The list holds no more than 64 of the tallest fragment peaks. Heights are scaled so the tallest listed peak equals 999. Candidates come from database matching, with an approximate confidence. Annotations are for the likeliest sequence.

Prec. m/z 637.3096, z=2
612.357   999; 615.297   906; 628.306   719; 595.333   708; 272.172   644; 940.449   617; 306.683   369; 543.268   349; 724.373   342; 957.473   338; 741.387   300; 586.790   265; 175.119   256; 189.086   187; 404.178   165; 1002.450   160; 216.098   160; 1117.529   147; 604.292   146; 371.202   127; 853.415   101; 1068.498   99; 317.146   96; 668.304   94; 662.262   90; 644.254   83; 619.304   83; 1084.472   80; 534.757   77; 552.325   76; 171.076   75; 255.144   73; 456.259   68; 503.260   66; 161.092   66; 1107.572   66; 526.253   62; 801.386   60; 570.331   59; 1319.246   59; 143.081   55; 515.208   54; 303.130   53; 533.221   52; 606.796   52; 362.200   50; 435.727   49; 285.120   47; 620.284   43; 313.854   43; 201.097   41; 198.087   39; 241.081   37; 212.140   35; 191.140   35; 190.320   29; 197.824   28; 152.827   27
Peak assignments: 161.092 [a2], 171.076 [b2-H2O], 175.119 [y1], 189.086 [b2], 198.087 [int(SQ-H2O)], 216.098 [int(SQ)], 255.144 [y2-NH3], 272.172 [y2], 285.120 [int(SQS-H2O)], 303.130 [int(SQS)], 306.683 [y5(2+)], 317.146 [b3], 362.200 [y6-H2O(2+)], 371.202 [y6(2+)], 404.178 [b4], 435.727 [y7(2+)], 515.208 [b5-H2O], 533.221 [b5], 534.757 [y9-NH3(2+)], 543.268 [y9(2+)], 586.790 [y10(2+)], 595.333 [y5-NH3], 612.357 [y5], 628.306 [precursor-H2O(2+)], 644.254 [b6-H2O], 662.262 [b6], 724.373 [y6-NH3], 853.415 [y7-NH3], 940.449 [y8-NH3], 957.473 [y8], 1002.450 [b9], 1068.498 [y9-NH3]
Candidate: TSQSEEPSRPR
Conf.: near certain, 99%
PTMs: none; Molecular formula: C50H84N18O21; Theoretical neutral mass: 1272.6058 Da; Precursor mass error: -0.9 ppm; Neutral mass: 1272.605 Da

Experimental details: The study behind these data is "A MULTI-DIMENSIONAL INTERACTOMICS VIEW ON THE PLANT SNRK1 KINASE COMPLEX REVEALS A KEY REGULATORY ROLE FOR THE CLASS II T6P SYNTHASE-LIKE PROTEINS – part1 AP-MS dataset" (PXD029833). Species of origin: Arabidopsis thaliana. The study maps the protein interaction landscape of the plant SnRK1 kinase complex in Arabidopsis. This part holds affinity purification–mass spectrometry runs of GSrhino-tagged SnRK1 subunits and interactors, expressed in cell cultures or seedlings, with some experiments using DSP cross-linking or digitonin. Cleaved with trypsin.